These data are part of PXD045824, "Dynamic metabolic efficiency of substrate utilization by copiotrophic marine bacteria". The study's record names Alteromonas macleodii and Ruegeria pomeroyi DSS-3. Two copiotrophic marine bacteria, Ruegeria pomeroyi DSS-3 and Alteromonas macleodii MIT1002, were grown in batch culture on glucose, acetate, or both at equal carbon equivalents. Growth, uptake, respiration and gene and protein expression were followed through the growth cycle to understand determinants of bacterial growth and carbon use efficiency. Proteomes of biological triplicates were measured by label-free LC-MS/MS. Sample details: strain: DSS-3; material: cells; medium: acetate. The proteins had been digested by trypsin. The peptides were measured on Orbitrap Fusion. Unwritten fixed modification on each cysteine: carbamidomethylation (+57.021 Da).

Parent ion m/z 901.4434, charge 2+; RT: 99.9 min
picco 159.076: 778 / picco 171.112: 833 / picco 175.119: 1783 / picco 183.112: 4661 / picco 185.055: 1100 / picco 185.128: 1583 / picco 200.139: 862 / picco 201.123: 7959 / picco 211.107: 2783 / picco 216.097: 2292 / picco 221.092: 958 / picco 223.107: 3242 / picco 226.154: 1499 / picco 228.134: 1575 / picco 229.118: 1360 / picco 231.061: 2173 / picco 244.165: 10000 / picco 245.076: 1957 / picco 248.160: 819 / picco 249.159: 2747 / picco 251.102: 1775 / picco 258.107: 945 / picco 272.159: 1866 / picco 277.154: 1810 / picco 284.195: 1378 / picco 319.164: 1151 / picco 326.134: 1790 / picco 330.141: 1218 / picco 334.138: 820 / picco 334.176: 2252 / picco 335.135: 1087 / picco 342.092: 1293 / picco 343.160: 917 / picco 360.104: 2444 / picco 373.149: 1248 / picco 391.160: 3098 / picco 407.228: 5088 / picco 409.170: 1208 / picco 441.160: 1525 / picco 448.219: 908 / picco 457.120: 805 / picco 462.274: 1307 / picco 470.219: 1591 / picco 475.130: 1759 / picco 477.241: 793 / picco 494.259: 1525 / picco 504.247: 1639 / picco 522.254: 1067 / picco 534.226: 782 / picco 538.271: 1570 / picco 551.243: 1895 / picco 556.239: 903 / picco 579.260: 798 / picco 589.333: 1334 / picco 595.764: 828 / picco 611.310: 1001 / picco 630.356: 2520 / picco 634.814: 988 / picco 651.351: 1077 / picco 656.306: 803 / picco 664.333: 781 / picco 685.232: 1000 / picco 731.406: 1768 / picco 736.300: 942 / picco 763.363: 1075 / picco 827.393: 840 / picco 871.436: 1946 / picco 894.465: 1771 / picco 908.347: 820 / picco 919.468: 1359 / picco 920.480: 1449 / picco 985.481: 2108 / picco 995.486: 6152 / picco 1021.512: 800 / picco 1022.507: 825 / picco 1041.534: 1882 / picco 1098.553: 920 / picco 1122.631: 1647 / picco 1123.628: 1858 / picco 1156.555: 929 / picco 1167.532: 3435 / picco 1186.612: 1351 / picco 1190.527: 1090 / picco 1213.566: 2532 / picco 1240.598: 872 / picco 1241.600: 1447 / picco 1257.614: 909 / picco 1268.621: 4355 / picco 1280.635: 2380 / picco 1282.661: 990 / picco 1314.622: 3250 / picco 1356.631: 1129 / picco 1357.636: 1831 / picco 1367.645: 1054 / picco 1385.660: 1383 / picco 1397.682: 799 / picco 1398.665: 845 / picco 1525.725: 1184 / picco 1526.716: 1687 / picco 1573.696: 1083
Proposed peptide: SYTGLIGDPAYSDAMIK
ID confidence: 0.90
Mods: none
Matched intensity: 15%
Bond coverage: 8 of 16
Protein match: Aromatic amino acid aminotransferase (tyrB, Q5LM44)
Protein positions: 64-80
Species: Ruegeria pomeroyi
Neutral mass: 1800.872 Da
Order not fixed by the main ion series: S1-Y2, T3-G4, G7-D8, P9-A10, S12-D13, A14-K17
Identified fragments: 223.107 is a(2)+ | 251.102 is b(2)+ | 334.138 is b(3)-H2O+ | 391.160 is b(4)-H2O+ | 409.170 is b(4)+ | 462.274 is y(4)+ | 494.259 is a(5)+ | 504.247 is b(5)-H2O+ | 522.254 is b(5)+ | 664.333 is y(6)+ | 827.393 is y(7)+ | 995.486 is y(9)+ | 1167.532 is y(11)+
Probably co-isolated: EVDDEDLNGYLMYPK (2+), giving 229.118 is b(2)+ | 244.165 is y(2)+ | 407.228 is y(3)+ | 538.271 is y(4)+ | 651.351 is y(5)+ | 871.436 is y(7)+ | 985.481 is y(8)+